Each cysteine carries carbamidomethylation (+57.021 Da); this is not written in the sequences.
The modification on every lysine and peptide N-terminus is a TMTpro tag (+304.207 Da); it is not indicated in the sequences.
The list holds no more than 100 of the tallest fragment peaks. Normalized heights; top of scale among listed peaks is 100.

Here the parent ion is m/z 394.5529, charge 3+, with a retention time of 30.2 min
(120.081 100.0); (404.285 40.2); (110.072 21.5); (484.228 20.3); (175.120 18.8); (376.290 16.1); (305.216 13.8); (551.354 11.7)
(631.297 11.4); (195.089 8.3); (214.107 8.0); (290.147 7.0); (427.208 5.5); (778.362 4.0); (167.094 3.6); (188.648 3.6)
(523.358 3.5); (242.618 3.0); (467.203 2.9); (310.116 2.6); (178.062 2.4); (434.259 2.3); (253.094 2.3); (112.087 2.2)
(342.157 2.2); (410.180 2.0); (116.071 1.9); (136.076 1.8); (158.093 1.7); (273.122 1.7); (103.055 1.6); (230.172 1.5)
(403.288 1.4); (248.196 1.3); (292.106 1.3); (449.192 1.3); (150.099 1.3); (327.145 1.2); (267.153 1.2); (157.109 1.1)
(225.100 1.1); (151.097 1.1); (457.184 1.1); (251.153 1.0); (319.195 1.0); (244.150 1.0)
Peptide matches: {"VFFGHDR": "confident"}
Share of listed intensity explained: 92% | Order taken from the database: none
Identified fragments: 175.120 -> y1, 290.147 -> y2, 427.208 -> y3, 214.107 -> y3(2+), 484.228 -> y4, 242.618 -> y4(2+), 631.297 -> y5, 778.362 -> y6, 404.285 -> b1, 551.354 -> b2, 157.109 -> y1-H2O, 158.093 -> y1-NH3, 273.122 -> y2-NH3, 410.180 -> y3-NH3, 467.203 -> y4-NH3, 376.290 -> a1, 523.358 -> a2, 167.094 -> internal-GH-CO, 195.089 -> internal-GH, 225.100 -> internal-HD-CO, 253.094 -> internal-HD, 310.116 -> internal-GHD, 342.157 -> internal-FGH, 457.184 -> internal-FGHD, 110.072 -> Imm-H, 112.087 -> Imm-R-NH3, 120.081 -> Imm-F, 305.216 -> whole tag

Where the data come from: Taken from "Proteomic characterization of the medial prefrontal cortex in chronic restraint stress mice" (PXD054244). In terms of species, the sample is from Mus musculus. Sample conditions: material: medial prefrontal cortex. Enzymatic digestion was performed using trypsin. Instrument: Orbitrap Fusion Lumos.